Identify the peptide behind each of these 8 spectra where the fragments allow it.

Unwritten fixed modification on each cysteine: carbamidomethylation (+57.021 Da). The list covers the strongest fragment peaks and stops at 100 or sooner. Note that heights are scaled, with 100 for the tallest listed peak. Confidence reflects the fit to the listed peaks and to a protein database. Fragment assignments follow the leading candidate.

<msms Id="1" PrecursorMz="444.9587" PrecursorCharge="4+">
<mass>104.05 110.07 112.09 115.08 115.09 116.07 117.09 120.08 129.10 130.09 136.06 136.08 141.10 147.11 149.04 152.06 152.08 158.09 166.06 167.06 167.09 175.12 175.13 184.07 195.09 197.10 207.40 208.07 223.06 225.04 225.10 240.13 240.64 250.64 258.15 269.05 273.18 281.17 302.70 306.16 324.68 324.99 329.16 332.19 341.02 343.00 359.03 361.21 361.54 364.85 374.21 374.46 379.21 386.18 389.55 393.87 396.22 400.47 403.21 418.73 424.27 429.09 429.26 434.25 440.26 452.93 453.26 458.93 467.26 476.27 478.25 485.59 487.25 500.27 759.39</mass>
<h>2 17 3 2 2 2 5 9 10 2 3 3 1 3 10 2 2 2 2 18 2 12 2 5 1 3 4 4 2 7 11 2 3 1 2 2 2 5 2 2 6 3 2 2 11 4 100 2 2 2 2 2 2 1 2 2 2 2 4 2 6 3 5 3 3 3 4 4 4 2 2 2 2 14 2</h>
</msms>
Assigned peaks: 175.12 is y1 +R, 306.16 is y2 +M, 403.21 is y3 +P, 500.27 is y4 +P, 250.64 is y4(2+), 225.10 is b2 +SH, 240.64 is b4(2+) +VR, 158.09 is y1-NH3, 386.18 is y3-NH3, 418.73 is y7-H3PO4(2+), 467.26 is y8-H3PO4(2+), 281.17 is b5-H2O(2+), 324.68 is b6-H3PO4(2+), 197.10 is a2, 104.05 is Imm-M, 110.07 is Imm-H, 112.09 is Imm-R-NH3
Rank 1: SHVRVS[Phospho]PPRT[Phospho]PPMR
Conf.: firm
Intensity explained: 24%
Source protein: Uncharacterized protein (NCU02412, V5IL02)
Precursor neutral mass: 1775.806 Da

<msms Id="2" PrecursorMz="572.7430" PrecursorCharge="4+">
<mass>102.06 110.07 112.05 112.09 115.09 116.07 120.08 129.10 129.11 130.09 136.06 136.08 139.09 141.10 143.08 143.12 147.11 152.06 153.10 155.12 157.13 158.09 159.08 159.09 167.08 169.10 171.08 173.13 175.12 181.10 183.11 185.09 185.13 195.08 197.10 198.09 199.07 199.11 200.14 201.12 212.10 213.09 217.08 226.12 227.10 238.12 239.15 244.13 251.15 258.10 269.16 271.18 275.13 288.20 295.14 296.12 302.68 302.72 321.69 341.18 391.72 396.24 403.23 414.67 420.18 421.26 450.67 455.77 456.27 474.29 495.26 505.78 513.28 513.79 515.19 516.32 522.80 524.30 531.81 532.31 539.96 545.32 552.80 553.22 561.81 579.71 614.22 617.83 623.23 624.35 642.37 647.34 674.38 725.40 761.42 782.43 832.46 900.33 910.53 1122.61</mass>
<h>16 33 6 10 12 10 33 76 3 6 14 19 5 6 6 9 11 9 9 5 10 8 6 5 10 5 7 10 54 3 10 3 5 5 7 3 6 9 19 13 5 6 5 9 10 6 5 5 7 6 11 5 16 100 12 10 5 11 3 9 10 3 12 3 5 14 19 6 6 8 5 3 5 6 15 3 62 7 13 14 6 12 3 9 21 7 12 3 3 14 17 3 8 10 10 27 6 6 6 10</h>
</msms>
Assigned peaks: 175.12 is y1 +R, 288.20 is y2 +I, 403.23 is y3 +D, 516.32 is y4 +I, 674.38 is y6 +TG, 761.42 is y7 +S, 832.46 is y8 +A, 275.13 is b2 +HH, 553.22 is b4 +YD, 158.09 is y1-NH3, 271.18 is y2-NH3, 420.18 is b3-H2O, 900.33 is b7-H3PO4, 450.67 is b7-H3PO4(2+), 515.19 is b8-H3PO4(2+), 579.71 is b9-H3PO4(2+), 623.23 is b10-H3PO4(2+), 102.06 is Imm-E, 110.07 is Imm-H, 112.09 is Imm-R-NH3, 129.11 is Imm-R, 136.08 is Imm-Y
Rank 1: HHYDYS[Phospho]DEESLASTGIDIR
Conf.: firm
Intensity explained: 32%
Source protein: Uncharacterized protein (NCU02972, Q1K949)
Precursor neutral mass: 2286.943 Da

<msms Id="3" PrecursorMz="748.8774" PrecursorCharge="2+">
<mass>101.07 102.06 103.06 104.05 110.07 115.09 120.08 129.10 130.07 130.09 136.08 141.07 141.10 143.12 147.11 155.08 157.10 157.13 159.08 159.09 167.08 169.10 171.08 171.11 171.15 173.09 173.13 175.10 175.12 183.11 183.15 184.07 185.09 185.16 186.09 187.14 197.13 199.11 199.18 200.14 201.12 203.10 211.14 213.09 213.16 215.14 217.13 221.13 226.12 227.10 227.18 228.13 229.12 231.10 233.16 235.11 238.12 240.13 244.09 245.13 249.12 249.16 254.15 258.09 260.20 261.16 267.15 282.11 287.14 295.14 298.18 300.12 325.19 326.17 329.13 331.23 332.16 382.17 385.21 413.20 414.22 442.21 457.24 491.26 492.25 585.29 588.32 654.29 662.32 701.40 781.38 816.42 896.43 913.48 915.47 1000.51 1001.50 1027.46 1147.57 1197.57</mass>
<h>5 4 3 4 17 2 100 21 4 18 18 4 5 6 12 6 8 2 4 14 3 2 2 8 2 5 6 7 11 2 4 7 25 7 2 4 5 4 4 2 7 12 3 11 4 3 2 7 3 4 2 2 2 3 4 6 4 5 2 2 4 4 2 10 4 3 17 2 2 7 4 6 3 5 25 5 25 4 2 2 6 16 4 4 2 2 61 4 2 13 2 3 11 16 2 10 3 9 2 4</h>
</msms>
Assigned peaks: 147.11 is y1 +K, 260.20 is y2 +L, 331.23 is y3 +A, 491.26 is y4 +C, 588.32 is y5 +P, 701.40 is y6 +I, 913.48 is y8 +PD, 457.24 is y8(2+), 1000.51 is y9 +S, 203.10 is b2 +TT, 129.10 is y1-H2O, 130.09 is y1-NH3, 492.25 is y9-NH3(2+), 185.09 is b2-H2O, 332.16 is b3-H2O, 175.10 is a2, 183.15 is int. IP-CO, 201.12 is int. DI-CO, 211.14 is int. IP, 213.09 is int. PD, 221.13 is int. TF-CO, 229.12 is int. DI, 235.11 is int. FS, 249.12 is int. TF, 258.09 is int. PC, 267.15 is int. FF-CO, 282.11 is int. SPD-H2O, 295.14 is int. FF, 300.12 is int. SPD, 326.17 is int. PDI, 329.13 is int. PCA, 382.17 is int. FFS, 413.20 is int. SPDI, 442.21 is int. IPCA, 120.08 is Imm-F
Rank 1: TTFFSPDIPCALK
Conf.: firm
Intensity explained: 62%
Source protein: EKC/KEOPS complex subunit BUD32 (prk-11, A3RNH4)
Precursor neutral mass: 1495.740 Da

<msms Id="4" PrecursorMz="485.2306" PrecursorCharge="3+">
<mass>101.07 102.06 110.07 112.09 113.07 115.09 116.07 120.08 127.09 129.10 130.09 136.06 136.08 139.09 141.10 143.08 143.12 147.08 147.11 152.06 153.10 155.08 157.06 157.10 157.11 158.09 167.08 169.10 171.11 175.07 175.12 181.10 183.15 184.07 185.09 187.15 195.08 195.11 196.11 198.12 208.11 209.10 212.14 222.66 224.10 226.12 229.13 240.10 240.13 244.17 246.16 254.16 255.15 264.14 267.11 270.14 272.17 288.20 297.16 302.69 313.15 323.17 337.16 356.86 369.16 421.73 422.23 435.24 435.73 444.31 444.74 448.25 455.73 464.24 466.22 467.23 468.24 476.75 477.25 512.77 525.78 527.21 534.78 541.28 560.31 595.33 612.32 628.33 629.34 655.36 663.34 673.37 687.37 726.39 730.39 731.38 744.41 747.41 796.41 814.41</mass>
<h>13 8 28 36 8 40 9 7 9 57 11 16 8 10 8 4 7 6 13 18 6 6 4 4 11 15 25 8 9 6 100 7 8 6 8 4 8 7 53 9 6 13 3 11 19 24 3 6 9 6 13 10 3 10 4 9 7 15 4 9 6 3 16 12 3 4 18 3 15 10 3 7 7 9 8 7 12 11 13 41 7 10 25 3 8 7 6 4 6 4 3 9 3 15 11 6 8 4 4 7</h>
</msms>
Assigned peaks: 175.12 is y1 +R, 246.16 is y2 +A, 181.10 is y3(2+) +D, 673.37 is y6 +PSK, 744.41 is y7 +A, 157.11 is y1-H2O, 158.09 is y1-NH3, 229.13 is y2-NH3, 655.36 is y6-H2O, 726.39 is y7-H2O, 541.28 is b5-H3PO4, 612.32 is b6-H3PO4, 112.09 is Imm-R-NH3
Rank 1: RTS[Phospho]VDAAPSKDAR
Conf.: tentative
Could also be: RT[Phospho]SVDAAPSKDAR - tentative
Source protein: HTH La-type RNA-binding domain-containing protein (NCU02720, Q7SGC9)
Precursor neutral mass: 1452.670 Da

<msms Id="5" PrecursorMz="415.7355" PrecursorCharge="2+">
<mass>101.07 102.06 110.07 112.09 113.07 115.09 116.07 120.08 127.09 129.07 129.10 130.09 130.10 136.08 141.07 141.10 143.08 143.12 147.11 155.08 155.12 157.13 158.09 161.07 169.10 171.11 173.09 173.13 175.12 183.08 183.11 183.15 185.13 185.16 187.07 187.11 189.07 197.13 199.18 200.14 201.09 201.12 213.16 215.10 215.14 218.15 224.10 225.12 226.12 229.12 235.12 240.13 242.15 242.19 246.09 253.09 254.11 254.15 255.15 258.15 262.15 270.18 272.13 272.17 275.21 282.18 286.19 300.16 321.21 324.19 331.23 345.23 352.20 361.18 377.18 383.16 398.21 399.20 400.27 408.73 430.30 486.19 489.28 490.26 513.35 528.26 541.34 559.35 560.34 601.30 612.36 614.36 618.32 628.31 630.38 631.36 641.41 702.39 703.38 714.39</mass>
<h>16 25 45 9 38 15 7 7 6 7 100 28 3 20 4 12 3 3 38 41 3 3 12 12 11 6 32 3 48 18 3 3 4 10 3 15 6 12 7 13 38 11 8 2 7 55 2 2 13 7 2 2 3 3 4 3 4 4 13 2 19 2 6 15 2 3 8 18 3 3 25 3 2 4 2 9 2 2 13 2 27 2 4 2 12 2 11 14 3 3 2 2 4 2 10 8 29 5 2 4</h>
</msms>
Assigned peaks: 147.11 is y1 +K, 218.15 is y2 +A, 331.23 is y3 +I, 430.30 is y4 +V, 559.35 is y5 +E, 630.38 is y6 +A, 201.09 is b2 +EA, 272.13 is b3 +A, 129.10 is y1-H2O, 130.09 is y1-NH3, 200.14 is y2-H2O, 201.12 is y2-NH3, 541.34 is y5-H2O, 183.08 is b2-H2O, 254.11 is b3-H2O, 383.16 is b4-H2O, 102.06 is a1, 173.09 is a2, 300.16 is int. AEV
Rank 1: EAAEVIAK
Conf.: firm
Intensity explained: 43%
Source protein: Aspartokinase (NCU04118, Q1K7N1)
Precursor neutral mass: 829.456 Da

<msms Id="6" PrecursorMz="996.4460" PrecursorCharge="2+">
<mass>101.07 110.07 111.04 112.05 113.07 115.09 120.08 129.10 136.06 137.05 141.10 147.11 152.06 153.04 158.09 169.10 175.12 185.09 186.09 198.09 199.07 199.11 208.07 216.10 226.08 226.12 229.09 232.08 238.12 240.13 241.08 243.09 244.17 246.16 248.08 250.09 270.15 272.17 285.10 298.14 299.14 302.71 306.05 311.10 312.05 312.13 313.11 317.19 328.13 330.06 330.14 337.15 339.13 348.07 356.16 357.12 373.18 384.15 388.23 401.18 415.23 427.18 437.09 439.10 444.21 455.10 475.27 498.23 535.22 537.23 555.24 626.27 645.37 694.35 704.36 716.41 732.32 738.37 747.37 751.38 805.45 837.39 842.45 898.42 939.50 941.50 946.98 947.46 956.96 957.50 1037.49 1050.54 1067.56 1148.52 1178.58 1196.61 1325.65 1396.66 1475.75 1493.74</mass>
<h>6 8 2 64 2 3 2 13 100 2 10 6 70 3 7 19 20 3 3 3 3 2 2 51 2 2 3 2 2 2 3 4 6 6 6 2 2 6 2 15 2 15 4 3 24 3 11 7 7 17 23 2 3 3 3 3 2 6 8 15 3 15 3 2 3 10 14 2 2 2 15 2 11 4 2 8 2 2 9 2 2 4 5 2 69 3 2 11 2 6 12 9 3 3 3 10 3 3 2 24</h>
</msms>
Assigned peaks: 175.12 is y1 +R, 246.16 is y2 +A, 317.19 is y3 +A, 388.23 is y4 +A, 475.27 is y5 +S, 645.37 is y7 +GL, 716.41 is y8 +A, 1037.49 is y11 +PGS[Phospho], 216.10 is b2 +TN, 330.14 is b3 +N, 401.18 is b4 +A, 498.23 is b5 +P, 158.09 is y1-NH3, 842.45 is y10-H3PO4, 939.50 is y11-H3PO4, 1067.56 is y12-H3PO4, 1196.61 is y13-H3PO4, 1325.65 is y14-H3PO4, 1493.74 is y16-H3PO4, 747.37 is y16-H3PO4(2+), 198.09 is b2-H2O, 199.07 is b2-NH3, 312.13 is b3-H2O, 313.11 is b3-NH3, 384.15 is b4-NH3, 373.18 is a4, 947.46 is parent-H3PO4(2+), 240.13 is int. APA, 298.14 is int. PAE, 427.18 is int. PAEE, 555.24 is int. PAEEQ, 101.07 is Imm-Q
Rank 1: TNNAPAEEQPGS[Phospho]AGLSAAAR
Conf.: firm
Intensity explained: 43%
Source protein: Mapkkk cascade protein kinase regulator ste50 (ty-1, Q7RXY9)
Precursor neutral mass: 1990.877 Da

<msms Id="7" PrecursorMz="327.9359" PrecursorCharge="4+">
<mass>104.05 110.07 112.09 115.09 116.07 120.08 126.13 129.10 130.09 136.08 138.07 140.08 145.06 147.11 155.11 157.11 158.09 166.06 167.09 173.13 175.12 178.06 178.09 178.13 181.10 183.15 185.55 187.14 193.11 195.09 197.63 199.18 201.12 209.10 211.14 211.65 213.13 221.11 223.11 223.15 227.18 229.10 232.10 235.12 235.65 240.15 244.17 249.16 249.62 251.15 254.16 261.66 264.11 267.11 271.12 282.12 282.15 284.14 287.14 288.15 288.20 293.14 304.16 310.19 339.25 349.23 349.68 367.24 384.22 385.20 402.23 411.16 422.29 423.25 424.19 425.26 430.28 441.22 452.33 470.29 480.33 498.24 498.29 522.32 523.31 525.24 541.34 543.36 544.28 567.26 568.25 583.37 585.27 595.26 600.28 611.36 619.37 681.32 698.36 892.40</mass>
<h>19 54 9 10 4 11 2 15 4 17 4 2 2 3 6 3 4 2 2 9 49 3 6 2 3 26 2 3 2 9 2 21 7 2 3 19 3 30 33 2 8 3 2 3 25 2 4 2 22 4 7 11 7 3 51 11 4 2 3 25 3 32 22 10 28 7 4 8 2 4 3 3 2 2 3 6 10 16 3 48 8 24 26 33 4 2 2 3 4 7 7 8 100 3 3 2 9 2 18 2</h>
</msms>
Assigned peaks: 175.12 is y1 +R, 304.16 is y2 +E, 441.22 is y3 +H, 221.11 is y3(2+), 498.24 is y4 +G, 249.62 is y4(2+), 585.27 is y5 +S, 293.14 is y5(2+), 698.36 is y6 +L, 349.68 is y6(2+), 288.15 is b2 +MR, 385.20 is b3 +P, 193.11 is b3(2+), 498.29 is b4 +I, 611.36 is b5 +L, 157.11 is y1-H2O, 158.09 is y1-NH3, 287.14 is y2-NH3, 424.19 is y3-NH3, 567.26 is y5-H2O, 568.25 is y5-NH3, 284.14 is y5-H2O(2+), 271.12 is b2-NH3, 470.29 is a4, 583.37 is a5, 145.06 is int. SG, 167.09 is int. GH-CO, 173.13 is int. LS-CO, 183.15 is int. PI-CO, 195.09 is int. GH, 199.18 is int. IL-CO, 201.12 is int. LS, 211.14 is int. PI, 227.18 is int. IL, 254.16 is int. RP, 264.11 is int. SGH-H2O, 267.11 is int. HE, 282.12 is int. SGH, 367.24 is int. RPI, 411.16 is int. SGHE, 480.33 is int. RPIL, 104.05 is Imm-M, 110.07 is Imm-H, 112.09 is Imm-R-NH3
Rank 1: MRPILLSGHER
Conf.: firm
Intensity explained: 67%
Source protein: Eukaryotic translation initiation factor 3 subunit I (tif-34, Q7RXH4)
Precursor neutral mass: 1307.714 Da

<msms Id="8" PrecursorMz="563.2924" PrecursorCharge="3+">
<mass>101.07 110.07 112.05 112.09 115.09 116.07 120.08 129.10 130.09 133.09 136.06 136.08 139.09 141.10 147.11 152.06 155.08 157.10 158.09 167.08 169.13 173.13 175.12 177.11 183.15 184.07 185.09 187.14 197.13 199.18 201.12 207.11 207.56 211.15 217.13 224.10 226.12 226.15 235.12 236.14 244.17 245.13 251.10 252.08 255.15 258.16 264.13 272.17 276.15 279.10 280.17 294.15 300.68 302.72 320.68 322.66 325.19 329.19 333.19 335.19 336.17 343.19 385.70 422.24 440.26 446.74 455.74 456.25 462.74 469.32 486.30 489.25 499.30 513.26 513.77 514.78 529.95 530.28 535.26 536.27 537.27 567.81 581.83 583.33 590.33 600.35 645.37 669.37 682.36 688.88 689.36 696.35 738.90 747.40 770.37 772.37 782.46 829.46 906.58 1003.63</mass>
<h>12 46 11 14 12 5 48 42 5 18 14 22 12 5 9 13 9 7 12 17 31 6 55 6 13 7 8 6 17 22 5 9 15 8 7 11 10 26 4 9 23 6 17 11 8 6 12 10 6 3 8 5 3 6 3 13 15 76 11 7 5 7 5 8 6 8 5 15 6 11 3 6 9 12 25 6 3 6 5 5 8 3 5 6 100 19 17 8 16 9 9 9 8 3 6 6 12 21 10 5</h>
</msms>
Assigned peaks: 147.11 is y1 +K, 682.36 is y12(2+), 325.19 is b3 +NIP, 513.26 is b5 +ST, 669.37 is b6 +R, 335.19 is b6(2+), 385.70 is b7(2+) +T, 129.10 is y1-H2O, 130.09 is y1-NH3, 101.07 is Imm-Q, 112.09 is Imm-R-NH3
Rank 1: NIPSTRTSNNQTVQK
Conf.: tentative
Precursor neutral mass: 1686.855 Da

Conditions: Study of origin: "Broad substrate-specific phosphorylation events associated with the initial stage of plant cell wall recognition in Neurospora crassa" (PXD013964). The sample originates from Neurospora crassa. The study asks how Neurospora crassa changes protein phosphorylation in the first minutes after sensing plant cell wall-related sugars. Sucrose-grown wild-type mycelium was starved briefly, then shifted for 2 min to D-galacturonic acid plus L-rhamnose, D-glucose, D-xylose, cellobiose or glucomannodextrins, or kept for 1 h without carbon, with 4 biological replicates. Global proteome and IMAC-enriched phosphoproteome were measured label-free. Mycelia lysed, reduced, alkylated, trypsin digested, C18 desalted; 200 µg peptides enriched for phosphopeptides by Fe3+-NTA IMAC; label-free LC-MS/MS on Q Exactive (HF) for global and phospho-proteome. Protein cleavage by trypsin.